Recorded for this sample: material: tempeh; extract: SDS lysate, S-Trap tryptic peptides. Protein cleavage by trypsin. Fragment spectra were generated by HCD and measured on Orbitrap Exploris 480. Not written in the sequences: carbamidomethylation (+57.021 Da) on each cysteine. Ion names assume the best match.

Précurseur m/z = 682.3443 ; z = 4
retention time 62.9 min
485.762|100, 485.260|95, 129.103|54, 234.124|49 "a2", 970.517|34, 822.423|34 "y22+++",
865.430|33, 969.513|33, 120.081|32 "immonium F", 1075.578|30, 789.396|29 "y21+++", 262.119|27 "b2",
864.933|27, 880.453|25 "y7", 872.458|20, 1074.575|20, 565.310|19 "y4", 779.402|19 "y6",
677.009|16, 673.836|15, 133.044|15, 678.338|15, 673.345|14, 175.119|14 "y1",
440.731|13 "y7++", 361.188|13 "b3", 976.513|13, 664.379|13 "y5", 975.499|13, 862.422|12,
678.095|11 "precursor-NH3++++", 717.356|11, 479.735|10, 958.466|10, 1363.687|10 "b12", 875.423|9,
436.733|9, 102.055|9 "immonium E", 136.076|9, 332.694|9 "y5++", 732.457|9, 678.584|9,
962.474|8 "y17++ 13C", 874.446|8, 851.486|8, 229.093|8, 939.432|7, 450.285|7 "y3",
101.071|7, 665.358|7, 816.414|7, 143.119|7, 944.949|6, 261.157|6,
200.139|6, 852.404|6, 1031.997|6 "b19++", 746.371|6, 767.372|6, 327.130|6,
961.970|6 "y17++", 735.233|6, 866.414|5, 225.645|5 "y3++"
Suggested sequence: NFVSEKVNDMAKPEASVTDVDFKR - 90%
Molecular formula: C118H188N32O40S | Residues the ladder does not order: N1-F2, S4-V7, N8-K12, P13-V17, F22-K23
Looks chimeric with: NNNPFKFLVPPQESQKR, 3+, precursor 681.70. Ions: 229.093 (b2) | 862.422 (b7) | 872.458 (y7) | 969.513 (y8) | 1074.575 (b9)